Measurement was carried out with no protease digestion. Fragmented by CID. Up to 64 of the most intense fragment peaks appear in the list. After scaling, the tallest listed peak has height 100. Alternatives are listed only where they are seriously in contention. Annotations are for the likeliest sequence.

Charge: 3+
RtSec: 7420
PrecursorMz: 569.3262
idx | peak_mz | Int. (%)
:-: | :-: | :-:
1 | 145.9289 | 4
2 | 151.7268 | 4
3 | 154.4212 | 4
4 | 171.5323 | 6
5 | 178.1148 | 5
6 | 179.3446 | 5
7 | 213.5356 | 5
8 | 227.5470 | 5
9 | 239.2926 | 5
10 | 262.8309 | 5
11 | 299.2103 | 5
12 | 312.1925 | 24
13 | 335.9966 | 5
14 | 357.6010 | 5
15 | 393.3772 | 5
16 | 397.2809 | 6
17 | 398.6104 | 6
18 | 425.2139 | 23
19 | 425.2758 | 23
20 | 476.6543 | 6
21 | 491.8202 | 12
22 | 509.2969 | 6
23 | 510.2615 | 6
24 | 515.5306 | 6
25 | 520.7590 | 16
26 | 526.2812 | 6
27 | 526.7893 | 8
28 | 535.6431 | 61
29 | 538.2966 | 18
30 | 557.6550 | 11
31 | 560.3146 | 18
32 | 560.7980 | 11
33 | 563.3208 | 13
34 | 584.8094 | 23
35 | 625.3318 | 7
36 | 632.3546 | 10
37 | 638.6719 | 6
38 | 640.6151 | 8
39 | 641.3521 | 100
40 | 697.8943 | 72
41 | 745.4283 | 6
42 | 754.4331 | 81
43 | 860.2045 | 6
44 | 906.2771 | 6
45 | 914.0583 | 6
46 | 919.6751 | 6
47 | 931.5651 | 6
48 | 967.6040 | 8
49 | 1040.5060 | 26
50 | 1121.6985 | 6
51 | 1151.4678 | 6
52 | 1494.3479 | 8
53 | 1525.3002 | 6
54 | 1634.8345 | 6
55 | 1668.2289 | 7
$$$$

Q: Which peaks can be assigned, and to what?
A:
* 425.2139 = y3
* 538.2966 = y4
* 625.3318 = y5
* 1040.5060 = y9
* 520.7590 = y9^2
* 584.8094 = y10^2
* 641.3521 = y11^2
* 697.8943 = y12^2
* 754.4331 = y13^2
* 535.6431 = y14^3
* 312.1925 = b3
* 425.2758 = b4
* 967.6040 = b9
* 632.3546 = y11-18^2
* 745.4283 = y13-18^2
* 397.2809 = a4
* 563.3208 = precursor-18^3

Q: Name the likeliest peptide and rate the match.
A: TPLILKPFGNSISRY (confidence 0.99)